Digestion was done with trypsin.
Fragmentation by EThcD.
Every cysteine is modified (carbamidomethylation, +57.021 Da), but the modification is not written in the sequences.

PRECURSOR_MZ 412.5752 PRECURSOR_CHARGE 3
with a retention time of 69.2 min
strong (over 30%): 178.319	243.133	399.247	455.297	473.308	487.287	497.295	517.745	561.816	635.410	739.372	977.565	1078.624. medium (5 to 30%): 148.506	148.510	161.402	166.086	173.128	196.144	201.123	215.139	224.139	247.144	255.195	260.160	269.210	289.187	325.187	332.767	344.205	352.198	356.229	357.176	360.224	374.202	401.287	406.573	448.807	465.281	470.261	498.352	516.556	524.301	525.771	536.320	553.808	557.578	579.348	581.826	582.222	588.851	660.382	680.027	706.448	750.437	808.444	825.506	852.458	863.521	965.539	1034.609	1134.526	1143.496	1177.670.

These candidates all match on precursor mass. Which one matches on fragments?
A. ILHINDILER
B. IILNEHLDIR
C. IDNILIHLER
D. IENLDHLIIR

IENLDHLIIR, option D.

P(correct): 99%
Fragment matches: 635.410 (z5+) | 1078.624 (c9+) | 497.295 (y8++) | 561.816 (y9++) | 487.287 (c4+) | 739.372 (c6+) | 243.133 (b2+) | 977.565 (z8+) | 498.352 (z4+) | 750.437 (z6+) | 553.808 (z9++) | 852.458 (c7+) | 863.521 (z7+) | 406.573 (p-H2O+++) | 374.202 (c3+) | 215.139 (a2+) | 260.160 (c2+) | 965.539 (c8+) | 357.176 (b3+) | 470.261 (b4+) | 401.287 (y3+)